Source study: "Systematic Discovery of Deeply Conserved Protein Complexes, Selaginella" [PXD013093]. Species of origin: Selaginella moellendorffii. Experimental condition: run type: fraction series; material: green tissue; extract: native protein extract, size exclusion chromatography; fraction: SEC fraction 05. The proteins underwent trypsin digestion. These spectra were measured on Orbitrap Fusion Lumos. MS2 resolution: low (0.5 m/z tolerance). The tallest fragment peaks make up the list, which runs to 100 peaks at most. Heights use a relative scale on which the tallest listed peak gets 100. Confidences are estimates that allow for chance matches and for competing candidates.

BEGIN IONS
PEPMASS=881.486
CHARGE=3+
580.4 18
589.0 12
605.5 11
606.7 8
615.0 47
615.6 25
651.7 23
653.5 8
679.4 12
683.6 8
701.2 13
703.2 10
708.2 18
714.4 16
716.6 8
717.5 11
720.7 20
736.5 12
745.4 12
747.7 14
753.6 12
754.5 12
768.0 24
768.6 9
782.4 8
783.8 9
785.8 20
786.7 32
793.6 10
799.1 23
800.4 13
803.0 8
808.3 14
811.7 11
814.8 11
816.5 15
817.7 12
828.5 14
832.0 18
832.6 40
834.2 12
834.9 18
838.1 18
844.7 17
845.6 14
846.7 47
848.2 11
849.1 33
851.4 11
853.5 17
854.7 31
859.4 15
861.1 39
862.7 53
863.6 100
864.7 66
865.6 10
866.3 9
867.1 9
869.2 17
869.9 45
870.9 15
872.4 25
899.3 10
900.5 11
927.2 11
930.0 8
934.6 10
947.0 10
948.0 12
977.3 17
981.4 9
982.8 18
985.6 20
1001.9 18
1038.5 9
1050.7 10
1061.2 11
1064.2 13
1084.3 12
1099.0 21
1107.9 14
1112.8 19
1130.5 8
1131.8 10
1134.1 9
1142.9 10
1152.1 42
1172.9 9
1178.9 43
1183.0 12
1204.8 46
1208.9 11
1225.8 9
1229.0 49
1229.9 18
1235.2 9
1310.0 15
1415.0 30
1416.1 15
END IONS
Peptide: [+42.0106]-ALNPQLHPSGFPLPFVNEVLALAR
Probability: 98%
Monoisotopic mass: 2641.4380 Da | Bond coverage: 9 of 23 | Species: Selaginella moellendorffii | Neutral mass: 2641.436 Da
Ions assigned:
615.0	y11^2+
651.7	b12^2+
708.2	b13^2+
793.6	y14^2+
816.5	b7
982.8	y18^2+ or b9-H2O
1050.7	b19^2+
1131.8	y10
1142.9	b21^2+ or y21-H2O^2+
1152.1	y21^2+
1204.8	b11
1208.9	y22^2+
1229.0	y11
1229.9	y11 isotope
1415.0	b13
1416.1	b13 isotope